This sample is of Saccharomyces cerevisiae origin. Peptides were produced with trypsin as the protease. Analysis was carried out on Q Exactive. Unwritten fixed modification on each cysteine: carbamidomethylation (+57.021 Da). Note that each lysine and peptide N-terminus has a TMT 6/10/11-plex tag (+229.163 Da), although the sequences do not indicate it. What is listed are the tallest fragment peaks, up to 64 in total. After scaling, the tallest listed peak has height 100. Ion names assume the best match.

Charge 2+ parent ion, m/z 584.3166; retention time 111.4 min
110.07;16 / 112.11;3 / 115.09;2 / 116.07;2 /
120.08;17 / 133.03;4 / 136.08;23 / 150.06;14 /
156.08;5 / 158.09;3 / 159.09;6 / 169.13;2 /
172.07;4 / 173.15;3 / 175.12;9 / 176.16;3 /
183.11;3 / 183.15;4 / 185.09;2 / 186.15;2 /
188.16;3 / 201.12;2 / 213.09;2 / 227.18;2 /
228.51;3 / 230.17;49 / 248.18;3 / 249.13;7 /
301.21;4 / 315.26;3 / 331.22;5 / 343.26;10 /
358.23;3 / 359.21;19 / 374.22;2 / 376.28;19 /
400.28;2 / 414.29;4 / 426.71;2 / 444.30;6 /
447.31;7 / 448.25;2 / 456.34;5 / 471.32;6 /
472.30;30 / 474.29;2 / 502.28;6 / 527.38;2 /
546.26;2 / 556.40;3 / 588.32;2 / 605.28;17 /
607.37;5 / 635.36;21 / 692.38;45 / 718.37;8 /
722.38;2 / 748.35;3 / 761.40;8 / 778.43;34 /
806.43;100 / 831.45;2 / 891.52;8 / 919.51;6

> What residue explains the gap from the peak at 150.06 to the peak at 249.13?
It works out to 99.07, which fits valine (V) (residue mass 99.07).

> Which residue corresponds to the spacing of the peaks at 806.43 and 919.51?
Observed difference: 113.08. Matching residue: leucine or isoleucine (L/I). Residue mass: 113.08.

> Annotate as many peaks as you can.
  136.08 imm(Y)
  150.06 y1
  172.07 int GN
  230.17 whole tag
  249.13 y2
  331.22 a1
  359.21 b1
  444.30 a2
  472.30 b2
  607.37 a3
  635.36 b3
  692.38 b4
  778.43 a5
  806.43 b5
  891.52 a6
  919.51 b6

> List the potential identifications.
- ELYGNIVM: confident

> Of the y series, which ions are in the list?
y1 and y2.